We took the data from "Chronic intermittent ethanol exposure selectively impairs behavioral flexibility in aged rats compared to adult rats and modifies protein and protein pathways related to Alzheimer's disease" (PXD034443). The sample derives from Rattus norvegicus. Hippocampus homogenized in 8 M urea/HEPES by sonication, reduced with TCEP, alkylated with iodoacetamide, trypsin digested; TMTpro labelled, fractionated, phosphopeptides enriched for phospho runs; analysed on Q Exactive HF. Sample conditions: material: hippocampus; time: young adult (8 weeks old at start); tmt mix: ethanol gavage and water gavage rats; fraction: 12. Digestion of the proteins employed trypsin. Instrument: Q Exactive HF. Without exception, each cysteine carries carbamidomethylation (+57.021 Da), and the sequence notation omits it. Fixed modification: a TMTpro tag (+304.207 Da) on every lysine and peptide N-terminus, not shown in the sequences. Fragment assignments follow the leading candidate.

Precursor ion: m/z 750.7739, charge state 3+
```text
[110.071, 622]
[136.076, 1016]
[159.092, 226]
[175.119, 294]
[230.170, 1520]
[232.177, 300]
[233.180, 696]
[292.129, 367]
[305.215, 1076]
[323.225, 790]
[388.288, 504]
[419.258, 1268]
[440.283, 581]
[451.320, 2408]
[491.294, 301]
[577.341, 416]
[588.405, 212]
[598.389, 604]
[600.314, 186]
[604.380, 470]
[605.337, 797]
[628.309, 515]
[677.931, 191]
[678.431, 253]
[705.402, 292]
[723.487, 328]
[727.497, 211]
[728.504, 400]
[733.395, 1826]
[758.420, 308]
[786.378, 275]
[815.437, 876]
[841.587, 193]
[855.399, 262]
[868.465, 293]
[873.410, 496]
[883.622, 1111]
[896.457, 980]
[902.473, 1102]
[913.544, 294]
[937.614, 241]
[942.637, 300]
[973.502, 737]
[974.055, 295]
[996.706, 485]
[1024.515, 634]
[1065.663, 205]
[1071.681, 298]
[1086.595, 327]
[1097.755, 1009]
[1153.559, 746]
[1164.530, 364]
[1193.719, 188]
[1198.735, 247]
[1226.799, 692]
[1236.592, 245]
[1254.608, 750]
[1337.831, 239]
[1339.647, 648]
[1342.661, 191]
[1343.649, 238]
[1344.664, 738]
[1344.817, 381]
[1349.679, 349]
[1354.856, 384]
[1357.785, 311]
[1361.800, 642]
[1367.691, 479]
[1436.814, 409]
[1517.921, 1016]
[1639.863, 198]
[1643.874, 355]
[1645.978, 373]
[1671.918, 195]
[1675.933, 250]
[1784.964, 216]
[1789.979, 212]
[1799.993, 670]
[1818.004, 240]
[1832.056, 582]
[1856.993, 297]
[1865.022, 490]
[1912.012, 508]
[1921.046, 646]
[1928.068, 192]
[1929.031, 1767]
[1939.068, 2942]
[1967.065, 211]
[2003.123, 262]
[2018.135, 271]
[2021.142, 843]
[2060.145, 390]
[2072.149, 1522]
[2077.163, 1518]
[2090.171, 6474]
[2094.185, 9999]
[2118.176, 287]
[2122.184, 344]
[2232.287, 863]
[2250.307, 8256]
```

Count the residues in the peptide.
The peptide has 10 residues.

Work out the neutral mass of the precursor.
2249.300 Da = 3 × (m/z − 1.00728).

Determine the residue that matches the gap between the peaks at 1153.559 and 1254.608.
A difference of 101.049 is observed; it matches threonine (T), residue mass 101.048.

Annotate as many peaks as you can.
m/z 136.08: imm Y
m/z 159.09: imm W
m/z 305.22: cleaved tag
m/z 419.26: b1
m/z 451.32: y1
m/z 577.34: a2
m/z 605.34: b2
m/z 677.93: y6^2
m/z 678.43: y6^2 isotope
m/z 705.40: a3
m/z 733.40: b3
m/z 868.47: a4
m/z 883.62: y2
m/z 896.46: b4
m/z 996.71: y3
m/z 1024.52: b5
m/z 1097.76: y4
m/z 1153.56: b6
m/z 1226.80: y5
m/z 1236.59: b7-18
m/z 1254.61: b7
m/z 1337.83: y6-17
m/z 1349.68: b8-18
m/z 1354.86: y6
m/z 1367.69: b8
m/z 1517.92: y7
m/z 1645.98: y8
m/z 1799.99: b9
m/z 1832.06: y9
m/z 2250.31: p

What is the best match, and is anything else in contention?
{"NWQYQETIKK": 0.99}

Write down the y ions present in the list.
y1, y2, y3, y4, y5, y6, y7, y8 and y9.

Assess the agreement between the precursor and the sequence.
Theory gives m/z 750.7736; the error is then +0.4 ppm.